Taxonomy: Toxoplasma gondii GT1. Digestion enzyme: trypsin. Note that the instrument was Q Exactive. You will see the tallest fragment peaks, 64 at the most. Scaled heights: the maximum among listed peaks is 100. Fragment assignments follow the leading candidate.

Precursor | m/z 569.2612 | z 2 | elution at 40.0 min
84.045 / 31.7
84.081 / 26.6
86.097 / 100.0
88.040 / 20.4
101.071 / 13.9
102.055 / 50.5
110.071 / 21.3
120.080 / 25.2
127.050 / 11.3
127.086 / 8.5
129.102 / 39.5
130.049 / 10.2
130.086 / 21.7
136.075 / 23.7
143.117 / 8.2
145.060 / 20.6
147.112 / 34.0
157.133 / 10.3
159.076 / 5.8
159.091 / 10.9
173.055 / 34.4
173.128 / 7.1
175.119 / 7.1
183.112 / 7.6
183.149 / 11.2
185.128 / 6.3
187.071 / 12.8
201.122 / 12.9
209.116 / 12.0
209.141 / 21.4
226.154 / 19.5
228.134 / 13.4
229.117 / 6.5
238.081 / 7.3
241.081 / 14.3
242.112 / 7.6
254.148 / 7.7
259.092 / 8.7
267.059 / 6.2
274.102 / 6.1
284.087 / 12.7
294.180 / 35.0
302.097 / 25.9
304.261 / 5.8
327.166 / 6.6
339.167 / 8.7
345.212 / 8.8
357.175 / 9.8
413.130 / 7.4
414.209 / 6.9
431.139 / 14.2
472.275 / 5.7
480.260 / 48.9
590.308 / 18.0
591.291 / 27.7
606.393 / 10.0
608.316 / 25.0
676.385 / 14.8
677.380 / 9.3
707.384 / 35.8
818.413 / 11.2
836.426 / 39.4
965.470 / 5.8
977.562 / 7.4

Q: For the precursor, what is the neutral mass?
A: It comes to 1136.508 Da, via (m/z − 1.00728) × 2.

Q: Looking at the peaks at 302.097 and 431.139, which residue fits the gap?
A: The interval measures 129.042 and matches glutamate (E), residue mass 129.043.

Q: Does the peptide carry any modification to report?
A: No modifications to list.

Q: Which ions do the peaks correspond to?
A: y1 +K at 147.112, y2 +F at 294.180, y3 +W at 480.260, y4 +Q at 608.316, y5 +V at 707.384, y6 +E at 836.426, y7 +E at 965.470, b2 +DG at 173.055, b3 +E at 302.097, b4 +E at 431.139, y1-18 at 129.102, y1-17 at 130.086, y4-18 at 590.308, y4-17 at 591.291, y6-18 at 818.413, b3-18 at 284.087, b4-18 at 413.130, a1 at 88.040, a2 at 145.060, a3 at 274.102, internal GE-28 at 159.076, internal GE at 187.071, internal EV-28 at 201.122, internal VQ at 228.134, internal EV at 229.117, internal EE-18 at 241.081, internal EE at 259.092, internal EVQ-18 at 339.167, internal EVQ at 357.175, internal VQW at 414.209, immonium E-18 at 84.045, immonium K-17 at 84.081, immonium Q at 101.071, immonium E at 102.055, immonium F at 120.080, immonium W at 159.091

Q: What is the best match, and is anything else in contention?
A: DGEEVQWFK (99%)

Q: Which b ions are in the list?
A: b2, b3 and b4.

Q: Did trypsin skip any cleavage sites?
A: The peptide contains none.